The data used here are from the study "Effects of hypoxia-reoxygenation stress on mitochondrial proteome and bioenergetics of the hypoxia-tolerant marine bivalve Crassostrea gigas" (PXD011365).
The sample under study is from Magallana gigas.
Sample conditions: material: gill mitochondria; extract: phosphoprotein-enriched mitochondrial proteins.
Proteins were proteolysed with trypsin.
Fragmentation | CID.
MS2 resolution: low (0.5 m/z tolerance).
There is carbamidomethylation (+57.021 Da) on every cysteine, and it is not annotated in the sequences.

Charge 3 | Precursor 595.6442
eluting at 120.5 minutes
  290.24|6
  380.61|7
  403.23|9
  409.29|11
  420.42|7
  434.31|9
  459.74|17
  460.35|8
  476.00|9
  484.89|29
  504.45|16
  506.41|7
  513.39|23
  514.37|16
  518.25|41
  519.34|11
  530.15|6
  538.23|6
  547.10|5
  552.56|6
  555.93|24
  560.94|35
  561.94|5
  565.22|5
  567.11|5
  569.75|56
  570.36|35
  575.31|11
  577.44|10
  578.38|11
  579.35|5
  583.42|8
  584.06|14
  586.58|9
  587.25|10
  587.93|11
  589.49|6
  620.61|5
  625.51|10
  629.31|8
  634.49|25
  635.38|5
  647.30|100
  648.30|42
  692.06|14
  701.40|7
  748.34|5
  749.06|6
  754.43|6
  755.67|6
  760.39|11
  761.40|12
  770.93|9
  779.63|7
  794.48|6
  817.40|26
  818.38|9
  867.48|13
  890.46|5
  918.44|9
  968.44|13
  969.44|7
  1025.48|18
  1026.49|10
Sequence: LLHFQDLTGIEDIDR
Assignment confidence: very high
Mods: none
Calculated monoisotopic mass: 1783.9105 Da
Precursor mass error: +0.2 ppm
Matched intensity: 65%
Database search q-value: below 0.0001
Residues whose order the peaks leave open: L1-D6, D14-R15
Assigned peaks:
  290.24|6 = y2
  380.61|7 = ?
  403.23|9 = y3
  409.29|11 = y7^2
  420.42|7 = ?
  434.31|9 = b7^2
  459.74|17 = y8^2
  460.35|8 = ?
  476.00|9 = b8-H2O^2
  484.89|29 = b8^2
  504.45|16 = b9-H2O^2
  506.41|7 = ?
  513.39|23 = b9^2
  514.37|16 = ?
  518.25|41 = y4
  519.34|11 = y4 iso1
  530.15|6 = ?
  538.23|6 = ?
  547.10|5 = ?
  552.56|6 = ?
  555.93|24 = ?
  560.94|35 = b10-H2O^2
  561.94|5 = ?
  565.22|5 = ?
  567.11|5 = ?
  569.75|56 = b10^2
  570.36|35 = ?
  575.31|11 = ?
  577.44|10 = ?
  578.38|11 = ?
  579.35|5 = ?
  583.42|8 = ?
  584.06|14 = ?
  586.58|9 = ?
  587.25|10 = ?
  587.93|11 = ?
  589.49|6 = ?
  620.61|5 = ?
  625.51|10 = b11-H2O^2
  629.31|8 = ?
  634.49|25 = b11^2
  635.38|5 = ?
  647.30|100 = y5
  648.30|42 = y5 iso1
  692.06|14 = b12^2
  701.40|7 = ?
  748.34|5 = b13^2
  749.06|6 = ?
  754.43|6 = b6
  755.67|6 = ?
  760.39|11 = y6
  761.40|12 = ?
  770.93|9 = ?
  779.63|7 = ?
  794.48|6 = ?
  817.40|26 = y7
  818.38|9 = y7 iso1
  867.48|13 = b7
  890.46|5 = ?
  918.44|9 = y8
  968.44|13 = b8
  969.44|7 = b8 iso1
  1025.48|18 = b9
  1026.49|10 = b9 iso1